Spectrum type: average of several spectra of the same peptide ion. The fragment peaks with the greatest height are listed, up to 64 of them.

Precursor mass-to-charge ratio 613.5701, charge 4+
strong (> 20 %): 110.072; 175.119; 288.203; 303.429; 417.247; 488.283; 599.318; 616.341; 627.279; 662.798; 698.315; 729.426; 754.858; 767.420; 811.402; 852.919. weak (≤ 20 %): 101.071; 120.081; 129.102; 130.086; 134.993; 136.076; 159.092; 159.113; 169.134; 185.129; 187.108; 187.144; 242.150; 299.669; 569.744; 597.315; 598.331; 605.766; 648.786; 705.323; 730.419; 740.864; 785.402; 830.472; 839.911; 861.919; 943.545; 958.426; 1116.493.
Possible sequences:
#1 VSAGDRQEDSAHAALLTLQAELR (confidence 99%)
Modified residues: none | Calculated mass: 2450.2514 Da | Explained intensity: 76% | Order not fixed by the main ion series: V1-S2, A3-D9, S10-A11
Assignments:
mz,ion
101.071,imm(Q)
110.072,imm(H)
159.113,a2
175.119,y1
185.129,internal-AL
187.108,b2
242.150,internal-LQ
288.203,y2
299.669,y5-H2O++
417.247,y3
488.283,y4
598.331,y5-H2O
599.318,y5-NH3
616.341,y5
627.279,b12++
662.798,b13++
698.315,b14++
729.426,y6
730.419,y6 M+1
754.858,b15++
811.402,b16++
830.472,y7
852.919,b17-H2O++
861.919,b17++
958.426,b9
1116.493,b11

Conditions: Origin (species): Escherichia coli. Precursors were fragmented using HCD.